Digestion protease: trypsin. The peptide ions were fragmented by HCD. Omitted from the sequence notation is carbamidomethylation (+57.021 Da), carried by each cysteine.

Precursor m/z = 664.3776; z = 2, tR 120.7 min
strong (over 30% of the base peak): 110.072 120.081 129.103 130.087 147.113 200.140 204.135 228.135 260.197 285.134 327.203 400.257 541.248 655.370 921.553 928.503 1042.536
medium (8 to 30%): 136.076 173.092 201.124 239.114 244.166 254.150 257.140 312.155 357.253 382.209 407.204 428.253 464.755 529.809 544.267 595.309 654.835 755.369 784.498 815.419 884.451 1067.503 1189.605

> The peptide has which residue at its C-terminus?
That is lysine (K).

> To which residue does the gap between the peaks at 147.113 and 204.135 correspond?
For a gap of 57.022, the match is glycine (G), with residue mass 57.021.

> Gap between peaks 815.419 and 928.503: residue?
The peaks are 113.084 apart, matching leucine or isoleucine (L/I) with residue mass 113.084.

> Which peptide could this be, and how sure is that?
PTAHHTLGLPVGK
Confidence: confident, 99%

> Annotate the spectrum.
y1 147.113; y2 204.135; y4 400.257; y8 784.498; y9 921.553; y10^2 529.809; b4 407.204; b5 544.267; b8 815.419; b9 928.503; b9^2 464.755; y1-H2O 129.103; y1-NH3 130.087; precursor-H2O^2 655.370; internal TA 173.092; internal HT 239.114; internal PVG 254.150; imm H 110.072

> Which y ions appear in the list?
y1, y2, y4, y8, y9 and y10.

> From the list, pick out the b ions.
b4, b5, b8 and b9.

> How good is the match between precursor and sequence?
From the calculated m/z, 664.3777, an error of -0.1 ppm follows.

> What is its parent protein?
NADH-cytochrome b5 reductase 1 (CYB5R1, Q9UHQ9), residues 69 to 81.